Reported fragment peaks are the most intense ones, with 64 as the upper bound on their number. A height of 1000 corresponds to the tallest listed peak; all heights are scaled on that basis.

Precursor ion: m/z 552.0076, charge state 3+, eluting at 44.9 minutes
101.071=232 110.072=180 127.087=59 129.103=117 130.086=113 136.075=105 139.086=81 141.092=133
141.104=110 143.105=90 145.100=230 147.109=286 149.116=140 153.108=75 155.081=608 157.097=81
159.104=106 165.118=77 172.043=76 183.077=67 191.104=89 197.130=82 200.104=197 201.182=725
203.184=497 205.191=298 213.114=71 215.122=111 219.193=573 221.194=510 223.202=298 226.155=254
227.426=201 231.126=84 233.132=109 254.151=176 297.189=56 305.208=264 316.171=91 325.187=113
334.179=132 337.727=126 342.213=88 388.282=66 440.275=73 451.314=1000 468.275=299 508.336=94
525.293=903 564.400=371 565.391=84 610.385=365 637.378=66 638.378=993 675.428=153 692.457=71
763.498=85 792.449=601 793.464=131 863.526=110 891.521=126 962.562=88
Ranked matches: {"[iTRAQ8plex]-YGLPGVAQLK[iTRAQ8plex]": "99%"}
Formula: C63[13C]14H128N18[15N]2O19; Theoretical neutral mass: 1653.0075 Da; Explained intensity: 43%; Cleavages seen: 8 of 9; Measured neutral mass: 1653.001 Da; Residues whose order the peaks leave open: P4-G5
Peak labels:
y(1)	451.31
y(2)	564.40
y(3)	692.46
y(4)	763.50
b(1)	468.28
b(2)	525.29
b(3)	638.38
b(5)	792.45
b(6)	891.52
b(7)	962.56
y(3)-NH3	675.43
a(1)	440.28
a(3)	610.39
a(6)	863.53
int. PGV	254.15
int. GLPG	325.19
imm(Q)	101.07
imm(Y)	136.08

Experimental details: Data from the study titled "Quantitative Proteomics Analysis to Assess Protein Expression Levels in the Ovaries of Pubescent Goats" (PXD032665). The material is from Capra hircus. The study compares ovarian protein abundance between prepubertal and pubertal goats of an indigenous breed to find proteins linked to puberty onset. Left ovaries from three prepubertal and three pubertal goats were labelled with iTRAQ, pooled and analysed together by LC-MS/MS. Sample conditions: strain: Anhui white goat; material: ovary; itraq mix: prepubertal and pubertal ovaries. Enzyme used for proteolysis: trypsin. Instrument used: Q Exactive HF.